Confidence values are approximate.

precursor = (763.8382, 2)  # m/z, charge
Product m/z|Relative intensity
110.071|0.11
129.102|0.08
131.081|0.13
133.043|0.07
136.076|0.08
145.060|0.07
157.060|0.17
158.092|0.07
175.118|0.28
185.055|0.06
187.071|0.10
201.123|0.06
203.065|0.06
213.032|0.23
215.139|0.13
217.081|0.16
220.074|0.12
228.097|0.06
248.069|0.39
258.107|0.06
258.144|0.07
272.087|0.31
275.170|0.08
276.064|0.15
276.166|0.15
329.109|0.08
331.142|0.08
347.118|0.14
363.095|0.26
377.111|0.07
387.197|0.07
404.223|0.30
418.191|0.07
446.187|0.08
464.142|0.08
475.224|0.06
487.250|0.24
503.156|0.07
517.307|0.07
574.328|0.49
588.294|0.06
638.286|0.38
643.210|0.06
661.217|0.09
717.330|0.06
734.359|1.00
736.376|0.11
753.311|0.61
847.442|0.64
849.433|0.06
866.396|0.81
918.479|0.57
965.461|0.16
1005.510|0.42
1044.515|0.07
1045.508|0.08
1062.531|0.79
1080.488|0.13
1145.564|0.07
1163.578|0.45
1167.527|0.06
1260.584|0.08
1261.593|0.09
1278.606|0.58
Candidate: ELGEAM[Oxidation]EYTPDQK - 0.90
Modifications: oxidation on M6
Chemical formula: C64H99N15O26S
Theoretical neutral mass: 1525.6606 Da
Backbone bonds with an ion: 3 of 12
Taxon: Mytilus edulis
Measured neutral mass: 1525.662 Da
Order taken from the database: E1-Y8, P10-D11, Q12-K13
Identified fragments:
y1-H2O	129.10
Imm-Y	136.08
a2	215.14
y2-NH3	258.14
y2	275.17
y4	487.25
y5	588.29
y9-H2O	1080.49

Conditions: Sample from Mytilus edulis. The sample: material: digestive gland mitochondria; extract: phosphoprotein enrichment; treatment: hypoxia-reoxygenation (10 min anoxia, 15 min reoxygenation). Digestion: trypsin. Instrument: Q Exactive.